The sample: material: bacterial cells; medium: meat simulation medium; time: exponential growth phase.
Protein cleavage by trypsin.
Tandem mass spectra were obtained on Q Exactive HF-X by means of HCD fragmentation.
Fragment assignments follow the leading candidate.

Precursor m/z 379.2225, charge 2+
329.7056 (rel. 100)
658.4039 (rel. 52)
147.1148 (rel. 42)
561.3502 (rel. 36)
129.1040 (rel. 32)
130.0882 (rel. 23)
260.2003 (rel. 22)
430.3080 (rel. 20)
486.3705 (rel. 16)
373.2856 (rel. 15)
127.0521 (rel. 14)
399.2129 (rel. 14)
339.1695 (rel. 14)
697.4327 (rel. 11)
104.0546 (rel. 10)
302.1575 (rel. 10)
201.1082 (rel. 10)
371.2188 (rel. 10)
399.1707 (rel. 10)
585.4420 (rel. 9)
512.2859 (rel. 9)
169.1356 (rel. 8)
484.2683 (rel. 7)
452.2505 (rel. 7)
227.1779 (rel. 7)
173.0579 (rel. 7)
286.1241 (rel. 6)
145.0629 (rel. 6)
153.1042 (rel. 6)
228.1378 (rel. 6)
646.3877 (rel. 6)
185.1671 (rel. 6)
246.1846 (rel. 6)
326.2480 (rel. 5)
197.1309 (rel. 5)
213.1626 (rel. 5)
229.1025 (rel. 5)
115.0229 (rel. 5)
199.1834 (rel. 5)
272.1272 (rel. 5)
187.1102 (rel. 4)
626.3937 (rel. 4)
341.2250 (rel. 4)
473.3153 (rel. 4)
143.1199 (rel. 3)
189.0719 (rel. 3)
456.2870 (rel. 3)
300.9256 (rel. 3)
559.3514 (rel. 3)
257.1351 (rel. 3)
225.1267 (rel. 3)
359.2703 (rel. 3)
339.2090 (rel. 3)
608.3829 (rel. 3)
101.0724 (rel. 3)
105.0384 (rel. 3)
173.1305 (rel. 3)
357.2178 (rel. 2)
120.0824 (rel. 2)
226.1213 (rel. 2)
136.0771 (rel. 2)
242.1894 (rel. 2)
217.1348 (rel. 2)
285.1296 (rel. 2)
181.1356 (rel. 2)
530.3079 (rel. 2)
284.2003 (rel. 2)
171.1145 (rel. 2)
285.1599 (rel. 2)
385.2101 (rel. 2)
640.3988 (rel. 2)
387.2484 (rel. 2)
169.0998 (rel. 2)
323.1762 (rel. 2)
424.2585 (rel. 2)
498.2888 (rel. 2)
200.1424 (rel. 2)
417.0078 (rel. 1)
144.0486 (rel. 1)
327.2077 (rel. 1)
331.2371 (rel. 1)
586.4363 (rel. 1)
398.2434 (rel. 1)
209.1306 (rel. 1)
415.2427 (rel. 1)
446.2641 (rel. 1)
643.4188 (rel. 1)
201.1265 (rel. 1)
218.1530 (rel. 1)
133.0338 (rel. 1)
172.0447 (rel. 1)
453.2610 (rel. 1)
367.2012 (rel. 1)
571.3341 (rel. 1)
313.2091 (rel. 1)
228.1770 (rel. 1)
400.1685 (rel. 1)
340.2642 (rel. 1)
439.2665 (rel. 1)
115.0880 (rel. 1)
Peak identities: none made
Proposed peptide: no reliable match